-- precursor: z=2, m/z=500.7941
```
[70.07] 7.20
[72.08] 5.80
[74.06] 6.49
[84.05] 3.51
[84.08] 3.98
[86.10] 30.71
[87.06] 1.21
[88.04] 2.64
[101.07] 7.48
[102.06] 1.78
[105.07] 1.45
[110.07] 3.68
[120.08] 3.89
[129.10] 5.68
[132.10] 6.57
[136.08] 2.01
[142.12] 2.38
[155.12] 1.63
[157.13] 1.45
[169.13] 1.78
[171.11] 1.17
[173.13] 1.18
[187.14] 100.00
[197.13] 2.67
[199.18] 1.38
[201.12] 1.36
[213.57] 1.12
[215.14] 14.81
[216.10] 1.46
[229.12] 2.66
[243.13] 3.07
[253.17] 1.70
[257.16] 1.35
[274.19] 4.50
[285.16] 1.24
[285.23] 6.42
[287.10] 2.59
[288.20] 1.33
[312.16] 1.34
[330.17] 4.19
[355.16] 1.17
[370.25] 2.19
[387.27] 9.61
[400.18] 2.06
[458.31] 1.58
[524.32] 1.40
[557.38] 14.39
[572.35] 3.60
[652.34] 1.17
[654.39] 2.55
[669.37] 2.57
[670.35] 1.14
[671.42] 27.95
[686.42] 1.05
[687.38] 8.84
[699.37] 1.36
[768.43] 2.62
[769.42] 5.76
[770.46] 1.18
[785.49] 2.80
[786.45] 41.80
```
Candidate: TLDNGIIRV 99%
Precursor error: +2.3 ppm
Intensity explained: 75%
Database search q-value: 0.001
Source protein: Alpha-mannosidase 2C1 (MAN2C1, Q9NTJ4)
Precursor neutral mass: 999.574 Da
Residues whose order the peaks leave open: T1-L2, G5-I6, R8-V9
Fragment ions: y2 = 274.19 | y3 = 387.27 | y5 = 557.38 | y6 = 671.42 | y7 = 786.45 | b2 = 215.14 | b3 = 330.17 | y2-NH3 = 257.16 | y3-NH3 = 370.25 | y6-NH3 = 654.39 | y7-H2O = 768.43 | y7-NH3 = 769.42 | b2-H2O = 197.13 | b3-H2O = 312.16 | a1 = 74.06 | a2 = 187.14 | int GI = 171.11 | int LD-CO = 201.12 | int LD = 229.12 | int NGI = 285.16 | int DNG = 287.10 | int LDNG = 400.18 | immonium V = 72.08 | immonium L/I = 86.10 | immonium N = 87.06 | immonium D = 88.04

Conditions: The sample was prepared from Homo sapiens. Experimental condition: extract: MHC class I immunoprecipitated peptides. Peptides analyzed as is, no protease digest. The instrument was orbitrap.